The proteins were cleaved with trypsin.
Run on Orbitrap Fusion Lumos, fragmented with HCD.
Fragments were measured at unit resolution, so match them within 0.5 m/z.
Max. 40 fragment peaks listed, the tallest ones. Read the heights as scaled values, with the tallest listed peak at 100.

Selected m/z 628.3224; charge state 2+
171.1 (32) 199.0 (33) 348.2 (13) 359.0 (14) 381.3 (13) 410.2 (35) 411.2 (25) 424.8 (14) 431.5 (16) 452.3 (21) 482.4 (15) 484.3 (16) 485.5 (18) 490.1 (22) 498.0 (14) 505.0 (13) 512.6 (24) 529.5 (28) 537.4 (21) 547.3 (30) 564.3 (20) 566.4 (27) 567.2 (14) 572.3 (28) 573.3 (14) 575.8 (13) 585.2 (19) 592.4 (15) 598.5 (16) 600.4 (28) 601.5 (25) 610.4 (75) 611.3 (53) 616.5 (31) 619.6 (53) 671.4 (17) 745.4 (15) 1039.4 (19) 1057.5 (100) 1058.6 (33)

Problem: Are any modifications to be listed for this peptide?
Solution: The answer is no.

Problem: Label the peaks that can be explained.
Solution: y3 (348.2), y5 (572.3), y6 (671.4), y10 (1057.5), y10(2+) (529.5), b2 (199.0), b6 (585.2), y10-H2O (1039.4), a2 (171.1), precursor-H2O(2+) (619.6), y5 isotope (573.3), y10 isotope (1058.6)

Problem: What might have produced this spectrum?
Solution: VVSGNQVSHSNK
Match confidence: 0.99

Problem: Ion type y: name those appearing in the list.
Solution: y3, y5, y6 and y10.